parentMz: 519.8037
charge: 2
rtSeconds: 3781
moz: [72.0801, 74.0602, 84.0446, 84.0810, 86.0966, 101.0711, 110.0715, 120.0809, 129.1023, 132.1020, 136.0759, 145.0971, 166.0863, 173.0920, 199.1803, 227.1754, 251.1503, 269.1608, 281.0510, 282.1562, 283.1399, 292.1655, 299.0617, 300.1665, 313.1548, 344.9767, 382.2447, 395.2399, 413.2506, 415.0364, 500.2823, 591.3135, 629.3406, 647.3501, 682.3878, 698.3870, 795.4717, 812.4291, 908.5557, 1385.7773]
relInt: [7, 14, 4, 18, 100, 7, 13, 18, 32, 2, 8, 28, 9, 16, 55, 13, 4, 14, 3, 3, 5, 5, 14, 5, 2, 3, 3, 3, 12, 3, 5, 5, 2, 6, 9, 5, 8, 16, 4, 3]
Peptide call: IINGKISFF
Confidence: 0.99
Modifications: none | Formula: C51H79N11O12 | Calculated monoisotopic mass: 1037.5910 Da | Precursor mass error: +1.8 ppm | Matched intensity: 52% | Protein match: DnaJ homolog subfamily C member 16 (DNAJC16, Q9Y2G8) | Observed mass: 1037.593 Da | Order taken from the database: G4-S7
Assigned peaks:
84.08,immonium K-NH3
86.10,immonium L/I
120.08,immonium F
166.09,y1
199.18,a2
227.18,b2
300.17,NGK internal
313.15,y2
413.25,INGK internal
698.39,y6
812.43,y7

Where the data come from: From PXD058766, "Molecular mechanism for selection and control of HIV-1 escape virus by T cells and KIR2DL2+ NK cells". The study's record names Homo sapiens and Human immunodeficiency virus 1. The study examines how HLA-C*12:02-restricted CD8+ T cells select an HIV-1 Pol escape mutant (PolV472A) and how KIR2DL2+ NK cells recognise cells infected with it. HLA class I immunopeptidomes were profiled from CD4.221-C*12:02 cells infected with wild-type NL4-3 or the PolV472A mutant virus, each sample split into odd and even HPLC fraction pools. Sample conditions: strain: CD4.221-C*12:02; material: B lymphoblastoid cells; treatment: HIV-1 NL4-3 PolV472A infection; genotype: virus Pol V472A mutant; time: 3 days post infection; extract: HLA class I peptides (W6/32 immunoprecipitation); fraction: even fraction pool. No protease was used to prepare these peptides. The mass spectrometer was Q Exactive HF.